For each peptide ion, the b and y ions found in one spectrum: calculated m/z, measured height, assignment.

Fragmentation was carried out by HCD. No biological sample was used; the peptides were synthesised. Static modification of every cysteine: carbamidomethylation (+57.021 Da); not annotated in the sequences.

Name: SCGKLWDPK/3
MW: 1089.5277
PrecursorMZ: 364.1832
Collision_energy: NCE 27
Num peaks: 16
147.113 20 y1
244.166 100 y2
248.070 13 b2
273.639 1 b5²⁺
305.091 2 b3
359.193 1 y3
366.679 3 b6²⁺
422.240 1 y7²⁺
424.192 5 b7²⁺
433.186 2 b4
502.255 1 y8²⁺
545.272 3 y4
546.270 5 b5
658.356 6 y5
732.350 1 b6
847.377 1 b7

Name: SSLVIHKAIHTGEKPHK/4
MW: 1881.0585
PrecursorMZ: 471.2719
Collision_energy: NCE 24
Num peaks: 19
147.113 5 y1
175.071 18 b2
288.155 3 b3
387.224 2 b4
398.719 3 y7²⁺
415.907 2 y11³⁺
461.593 5 y12³⁺
499.288 15 y13³⁺
532.311 28 y14³⁺
543.825 2 b10²⁺
559.309 2 y10²⁺
570.005 100 y15³⁺
579.325 7 b16³⁺
599.016 38 y16³⁺
623.357 3 y11²⁺
691.886 5 y12²⁺
695.383 2 y6
748.428 5 y13²⁺
796.431 2 y7

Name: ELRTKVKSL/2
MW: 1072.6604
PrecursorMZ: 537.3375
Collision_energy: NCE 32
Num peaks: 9
132.102 17 y1
219.134 50 y2
347.229 30 y3
428.274 100 b7²⁺
471.790 48 b8²⁺
472.816 28 y8²⁺
628.378 26 b5
727.446 74 b6
855.541 40 b7

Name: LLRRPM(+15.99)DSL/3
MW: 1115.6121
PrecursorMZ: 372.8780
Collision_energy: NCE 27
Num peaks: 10
132.102 10 y1
219.134 2 y2
227.175 1 b2
270.192 1 b4²⁺
318.719 1 b5²⁺
392.237 6 b6²⁺
449.750 100 b7²⁺
493.266 49 b8²⁺
502.271 2 y8²⁺
539.378 1 b4

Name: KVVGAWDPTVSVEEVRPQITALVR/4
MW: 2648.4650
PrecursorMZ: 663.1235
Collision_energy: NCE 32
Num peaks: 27
175.119 13 y1
228.171 3 b2
274.187 1 y2
327.239 4 b3
427.232 2 b8²⁺
449.279 1 y8²⁺
455.298 7 b5
458.309 1 y4
477.756 3 b9²⁺
527.330 4 y9²⁺
559.356 2 y5
570.806 2 b11²⁺
576.864 21 y10²⁺
632.030 5 y17³⁺
641.377 30 b6
641.385 30 y11²⁺
705.907 79 y12²⁺
755.441 28 y13²⁺
756.404 29 b7
798.957 100 y14²⁺
848.491 28 y15²⁺
897.552 4 y8
899.015 8 y16²⁺
947.541 6 y17²⁺
954.504 10 b9
1053.573 3 b10
1140.605 1 b11

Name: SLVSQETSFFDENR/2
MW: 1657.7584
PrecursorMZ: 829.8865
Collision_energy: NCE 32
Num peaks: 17
175.119 11 y1
201.123 98 b2
289.162 20 y2
300.192 25 b3
387.224 11 b4
418.204 39 y3
533.231 23 y4
680.294 39 y11²⁺
680.300 39 y5
729.828 5 y12²⁺
827.368 33 y6
914.400 57 y7
1015.448 100 y8
1144.491 92 y9
1272.549 48 y10
1359.581 100 y11
1458.650 17 y12

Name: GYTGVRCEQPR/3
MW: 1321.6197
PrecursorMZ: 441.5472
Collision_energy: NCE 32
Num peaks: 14
136.589 1 y2²⁺
175.119 3 y1
221.092 5 b2
272.172 5 y2
322.140 1 b3
400.230 5 y3
423.206 4 y6²⁺
472.740 6 y7²⁺
501.251 38 y8²⁺
526.235 1 b9²⁺
529.273 2 y4
551.775 100 y9²⁺
633.306 1 y10²⁺
689.304 6 y5

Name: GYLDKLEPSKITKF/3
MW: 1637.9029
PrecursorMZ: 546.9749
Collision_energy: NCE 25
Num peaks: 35
166.086 51 y1
221.092 54 b2
254.660 1 y4²⁺
289.153 3 b5²⁺
294.181 9 y2
318.708 5 y5²⁺
334.176 14 b3
362.224 1 y6²⁺
395.229 8 y3
410.216 5 b7²⁺
410.750 92 y7²⁺
449.203 7 b4
475.271 3 y8²⁺
508.313 16 y4
531.813 9 y9²⁺
566.306 2 b10²⁺
577.298 4 b5
595.861 28 y10²⁺
622.848 3 b11²⁺
636.408 8 y5
653.374 63 y11²⁺
673.372 5 b12²⁺
690.382 8 b6
709.916 100 y12²⁺
723.440 5 y6
737.419 28 b13²⁺
791.448 3 y13²⁺
819.425 29 b7
820.493 21 y7
949.535 3 y8
1003.509 3 b9
1062.619 2 y9
1131.604 1 b10
1244.688 2 b11
1345.736 1 b12

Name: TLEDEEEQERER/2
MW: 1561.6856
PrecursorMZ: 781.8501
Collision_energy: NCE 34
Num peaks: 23
175.119 38 y1
215.139 43 b2
304.162 14 y2
344.182 5 b3
423.707 18 y6²⁺
459.209 6 b4
460.263 14 y3
488.228 27 y7²⁺
552.749 100 y8²⁺
588.251 3 b5
589.305 3 y4
610.263 35 y9²⁺
674.784 15 y10²⁺
731.326 14 y11²⁺
846.406 5 y6
974.395 1 b8
975.449 4 y7
1103.438 1 b9
1104.492 4 y8
1219.519 4 y9
1259.539 4 b10
1348.561 4 y10
1388.581 6 b11

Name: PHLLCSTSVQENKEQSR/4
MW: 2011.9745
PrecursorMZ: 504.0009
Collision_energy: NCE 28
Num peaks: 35
175.119 4 y1
235.119 19 b2
262.151 2 y2
311.163 5 b5²⁺
340.169 3 y8³⁺
348.203 11 b3
354.679 4 b6²⁺
373.191 8 y9³⁺
381.199 8 y6²⁺
390.210 5 y3
402.202 2 y10³⁺
435.885 2 y11³⁺
445.720 11 y7²⁺
461.287 21 b4
498.253 11 b9²⁺
498.917 2 b13³⁺
509.749 44 y8²⁺
518.239 3 y13³⁺
519.252 7 y4
559.283 32 y9²⁺
562.282 3 b10²⁺
602.799 100 y10²⁺
613.628 3 b16³⁺
621.318 13 b5
626.803 3 b11²⁺
639.315 3 y16³⁺
647.347 2 y5
653.323 30 y11²⁺
696.839 31 y12²⁺
708.350 9 b6
761.390 4 y6
776.855 3 y13²⁺
809.397 4 b7
890.433 6 y7
1018.491 3 y8

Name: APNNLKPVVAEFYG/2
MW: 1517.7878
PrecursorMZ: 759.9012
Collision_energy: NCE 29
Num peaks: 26
169.097 7 b2
239.103 100 y2
283.140 44 b3
386.171 23 y3
397.183 15 b4
417.745 2 b8²⁺
467.279 5 b9²⁺
502.798 12 b10²⁺
510.267 64 b5
515.214 2 y4
567.319 89 b11²⁺
586.251 2 y5
618.835 4 y11²⁺
638.362 30 b6
640.854 44 b12²⁺
722.385 8 b13²⁺
735.415 2 b7
834.483 18 b8
881.440 6 y8
933.552 32 b9
1004.589 22 b10
1009.535 9 y9
1122.619 2 y10
1133.631 88 b11
1280.700 58 b12
1350.705 3 y12

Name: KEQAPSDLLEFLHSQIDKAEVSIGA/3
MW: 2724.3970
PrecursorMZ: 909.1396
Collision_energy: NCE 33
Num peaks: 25
147.076 23 y2
258.145 32 b2
260.160 25 y3
347.193 9 y4
386.203 27 b3
435.222 11 b8²⁺
457.241 71 b4
491.764 14 b9²⁺
554.293 8 b5
556.285 23 b10²⁺
629.819 11 b11²⁺
754.891 24 b13²⁺
756.352 29 b7
798.407 26 b14²⁺
862.436 48 b15²⁺
869.436 48 b8
918.978 45 b16²⁺
976.492 100 b17²⁺
982.520 28 b9
1040.539 11 b18²⁺
1076.058 13 b19²⁺
1111.563 36 b10
1140.579 34 b20²⁺
1258.631 17 b11
1371.715 15 b12

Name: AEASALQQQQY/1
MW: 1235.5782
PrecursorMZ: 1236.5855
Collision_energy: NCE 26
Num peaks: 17
201.087 4 b2
272.124 4 b3
310.140 14 y2
359.156 6 b4
430.193 24 b5
438.198 20 y3
543.277 47 b6
566.257 48 y4
671.336 63 b7
694.315 62 y5
799.394 100 b8
807.400 35 y6
878.437 14 y7
927.453 97 b9
965.469 15 y8
1036.506 18 y9
1055.512 82 b10